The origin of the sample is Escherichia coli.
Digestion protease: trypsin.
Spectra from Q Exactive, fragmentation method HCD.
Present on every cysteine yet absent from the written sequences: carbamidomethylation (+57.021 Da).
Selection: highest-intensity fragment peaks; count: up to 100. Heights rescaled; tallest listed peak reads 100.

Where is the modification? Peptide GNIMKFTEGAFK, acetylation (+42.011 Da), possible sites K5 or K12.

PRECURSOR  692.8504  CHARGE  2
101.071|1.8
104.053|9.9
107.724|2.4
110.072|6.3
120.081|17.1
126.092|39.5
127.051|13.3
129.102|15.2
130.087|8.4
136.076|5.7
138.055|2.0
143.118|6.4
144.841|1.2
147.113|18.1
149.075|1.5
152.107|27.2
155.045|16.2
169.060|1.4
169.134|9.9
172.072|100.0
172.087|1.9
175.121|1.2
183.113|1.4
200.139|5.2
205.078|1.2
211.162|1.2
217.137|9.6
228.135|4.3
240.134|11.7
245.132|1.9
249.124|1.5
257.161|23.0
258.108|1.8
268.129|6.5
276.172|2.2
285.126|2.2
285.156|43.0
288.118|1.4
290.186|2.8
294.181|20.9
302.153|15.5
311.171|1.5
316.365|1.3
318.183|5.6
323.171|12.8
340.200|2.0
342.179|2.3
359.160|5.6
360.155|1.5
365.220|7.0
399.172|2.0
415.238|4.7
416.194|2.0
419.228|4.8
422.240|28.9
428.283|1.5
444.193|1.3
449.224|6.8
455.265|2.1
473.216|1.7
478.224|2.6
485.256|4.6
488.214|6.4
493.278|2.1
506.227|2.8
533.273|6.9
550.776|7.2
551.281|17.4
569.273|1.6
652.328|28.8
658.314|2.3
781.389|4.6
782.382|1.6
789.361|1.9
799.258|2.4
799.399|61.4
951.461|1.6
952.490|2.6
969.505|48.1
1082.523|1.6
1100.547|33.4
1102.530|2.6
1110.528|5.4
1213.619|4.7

The site is K5, and the peptide is written GNIMK(+42.01)FTEGAFK. There is a fit between y4 at 422.240, y6 at 652.328 and y7 at 799.399 and K5, and none between y4 at 422.240, y6 at 652.328 and y7 at 799.399 and K12.

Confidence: probable, 90%
Assigned peaks:
104.053	M immonium
120.081	F immonium
126.092	K(ac)-NH3 immonium
129.102	y1-H2O
130.087	y1-NH3
143.118	K(ac) immonium
147.113	y1
155.045	b2-NH3
172.072	b2
200.139	int. NI-CO
217.137	int. IM-CO
228.135	int. NI
245.132	int. IM
249.124	int. FT
257.161	a3
258.108	int. EGA
268.129	b3-NH3
276.172	y2-H2O
285.156	b3
288.118	int. TEG
290.186	int. K(+42.01)F-CO
294.181	y2
302.153	int. MK(+42.01)
318.183	int. K(+42.01)F
365.220	y3
399.172	b4-NH3
415.238	int. IMK(+42.01)
416.194	b4
419.228	int. K(+42.01)FT
422.240	y4
449.224	int. MK(+42.01)F
485.256	y8 2+
533.273	y5-H2O
550.776	y9 2+
551.281	y5
569.273	b5-NH3
652.328	y6
781.389	y7-H2O
799.399	y7
969.505	y8
1100.547	y9
1213.619	y10